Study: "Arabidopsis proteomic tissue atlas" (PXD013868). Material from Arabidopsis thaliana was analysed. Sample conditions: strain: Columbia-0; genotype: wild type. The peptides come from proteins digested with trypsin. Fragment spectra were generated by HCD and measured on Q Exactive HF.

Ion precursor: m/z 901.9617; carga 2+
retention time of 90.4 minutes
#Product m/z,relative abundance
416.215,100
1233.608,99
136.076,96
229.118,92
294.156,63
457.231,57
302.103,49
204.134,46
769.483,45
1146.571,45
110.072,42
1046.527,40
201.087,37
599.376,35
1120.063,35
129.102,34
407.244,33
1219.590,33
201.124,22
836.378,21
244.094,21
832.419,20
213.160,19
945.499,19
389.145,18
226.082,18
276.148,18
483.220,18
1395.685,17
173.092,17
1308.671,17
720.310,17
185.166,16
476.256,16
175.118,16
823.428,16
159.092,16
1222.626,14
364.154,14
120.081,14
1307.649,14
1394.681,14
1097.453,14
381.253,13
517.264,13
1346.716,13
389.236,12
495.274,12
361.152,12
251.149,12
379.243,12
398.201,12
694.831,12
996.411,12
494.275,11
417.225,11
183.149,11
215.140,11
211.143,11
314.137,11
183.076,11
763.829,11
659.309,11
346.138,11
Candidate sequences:
  VEIDISSNLNELDSVR (90%)
PTMs: none
Calculated mass: 1801.9058 Da
Precursor mass error: +1.7 ppm
Cleavages seen: 7 of 15
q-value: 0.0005
Precursor neutral mass: 1801.909 Da
Ions assigned: 175.118 -> y1 | 201.124 -> a2 | 229.118 -> b2 | 457.231 -> b4 | 832.419 -> y7 | 945.499 -> y8 | 1146.571 -> y10 | 1233.608 -> y11 | 1346.716 -> y12